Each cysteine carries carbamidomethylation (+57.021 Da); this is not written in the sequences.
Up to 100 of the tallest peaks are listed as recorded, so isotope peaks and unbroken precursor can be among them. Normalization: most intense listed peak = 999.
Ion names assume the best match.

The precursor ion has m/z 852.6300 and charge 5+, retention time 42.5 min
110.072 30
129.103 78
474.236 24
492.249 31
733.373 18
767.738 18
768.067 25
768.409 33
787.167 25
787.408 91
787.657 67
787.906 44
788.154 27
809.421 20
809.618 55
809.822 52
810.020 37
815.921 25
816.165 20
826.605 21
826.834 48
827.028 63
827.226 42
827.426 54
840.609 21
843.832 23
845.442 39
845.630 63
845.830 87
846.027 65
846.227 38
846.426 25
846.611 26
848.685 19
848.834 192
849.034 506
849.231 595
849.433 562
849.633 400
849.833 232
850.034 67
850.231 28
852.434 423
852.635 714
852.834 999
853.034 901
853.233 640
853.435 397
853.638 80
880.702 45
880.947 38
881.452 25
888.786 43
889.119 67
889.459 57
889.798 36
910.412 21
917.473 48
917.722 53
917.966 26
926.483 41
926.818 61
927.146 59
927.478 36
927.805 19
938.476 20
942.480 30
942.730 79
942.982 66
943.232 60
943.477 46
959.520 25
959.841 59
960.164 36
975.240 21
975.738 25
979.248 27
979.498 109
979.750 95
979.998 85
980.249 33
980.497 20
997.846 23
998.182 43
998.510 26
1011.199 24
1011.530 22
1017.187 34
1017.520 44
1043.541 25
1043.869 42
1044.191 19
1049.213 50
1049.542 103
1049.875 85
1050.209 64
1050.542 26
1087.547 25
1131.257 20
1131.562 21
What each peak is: 733.373 y7, 959.841 y24+++, 809.421 y34^5, 492.249 b4, 979.498 b17++, 997.846 b25+++, 474.236 b4-H2O, 849.034 p-H2O^5, 849.231 p-NH3^5, 852.635 p^5, 110.072 imm(H), 809.618 y34^5 isotope, 809.822 y34^5 2nd isotope, 810.020 y34^5 3rd isotope, 849.433 p-NH3^5 isotope, 849.633 p-NH3^5 2nd isotope, 849.833 p-NH3^5 3rd isotope, 852.834 p^5 isotope, 853.034 p^5 2nd isotope, 853.233 p^5 3rd isotope, 979.998 b17++ isotope, 980.497 b17++ 2nd isotope, 998.182 b25+++ isotope, 998.510 b25+++ 2nd isotope
Best hit: ESKFTFKMNPGDVITFDN(+0.98)WRLLHGRRSYEAGTEISR - long shot, 30% / ESKFTFKMN(+0.98)PGDVITFDNWRLLHGRRSYEAGTEISR - long shot, 20% / ESKFTFKMNPGDVITFDNWRLLHGRRSYEAGTEISR with an M+1 precursor - long shot, 5%
Observed mass: 4258.114 Da

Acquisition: Derived from Homo sapiens. The digesting enzyme was trypsin. Tandem mass spectra were obtained by HCD.